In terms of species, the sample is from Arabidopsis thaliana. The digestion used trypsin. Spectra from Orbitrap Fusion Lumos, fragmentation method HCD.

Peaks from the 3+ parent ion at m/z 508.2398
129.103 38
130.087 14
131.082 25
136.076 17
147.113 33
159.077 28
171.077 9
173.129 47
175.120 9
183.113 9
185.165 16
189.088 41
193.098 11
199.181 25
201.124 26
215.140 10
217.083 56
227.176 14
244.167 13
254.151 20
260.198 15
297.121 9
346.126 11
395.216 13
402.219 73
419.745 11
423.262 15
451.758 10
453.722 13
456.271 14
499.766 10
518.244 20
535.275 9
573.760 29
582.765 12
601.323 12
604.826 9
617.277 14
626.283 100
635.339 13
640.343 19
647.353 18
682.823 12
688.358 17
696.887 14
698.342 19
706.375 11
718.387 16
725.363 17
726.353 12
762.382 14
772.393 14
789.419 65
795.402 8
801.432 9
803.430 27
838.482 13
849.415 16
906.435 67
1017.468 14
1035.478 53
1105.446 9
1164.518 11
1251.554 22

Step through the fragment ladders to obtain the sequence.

Precursor record: m/z 508.2398 | charge 3+ | neutral mass 1521.698 Da.

y ions: C-terminus first, starting mass water plus a proton (19.018):
y1 147.113: +128.095 = K
y2 260.198: +113.085 = L/I
y3 423.262: +163.064 = Y
y5 647.353: +224.091 = a gap consistent with H + S
y6 762.382: +115.029 = D
y7 849.415: +87.033 = S
y8 906.435: +57.020 = G
y9 1035.478: +129.043 = E
y10 1164.518: +129.040 = E
y11 1251.554: +87.036 = S
Step from the last y ion to MH+: 271.15 = a stretch that the mass alone does not identify

b series read N-terminus first; origin at a proton (1.007):
b2 159.077: +158.070 = a gap consistent with A + S, or G + T
b ion 617.277: +458.200 = a stretch that the mass alone does not identify

The complement of y 1251.554 lies 113.08 from b 159.077: L/I

That gives [gap 158.070]LSEEGSD[gap 224.091]YLK; these steps do not settle the rest. Leu and Ile weigh the same, so both are written L.

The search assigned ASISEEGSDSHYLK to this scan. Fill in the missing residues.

Gap 158.070 -> AS (158.069)
Gap 224.091 -> SH (224.091)
Its calculated mass is 1521.695 Da, and the precursor gives 1521.698.

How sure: 99%
Fragment annotation: {"147.11": "y1", "260.20": "y2", "423.26": "y3", "647.35": "y5", "762.38": "y6", "849.42": "y7", "906.44": "y8", "453.72": "y8++", "1035.48": "y9", "518.24": "y9++", "1164.52": "y10", "582.77": "y10++", "1251.55": "y11", "626.28": "y11++", "682.82": "y12++", "159.08": "b2", "617.28": "b6", "129.10": "y1-H2O", "130.09": "y1-NH3", "1017.47": "y9-H2O", "573.76": "y10-H2O++", "254.15": "b3-H2O", "131.08": "a2", "244.17": "a3", "173.13": "int(SI-CO)", "183.11": "int(SI-H2O)", "189.09": "int(SE-CO)", "201.12": "int(SI)", "217.08": "int(SE)", "346.13": "int(SEE)", "136.08": "imm(Y)"}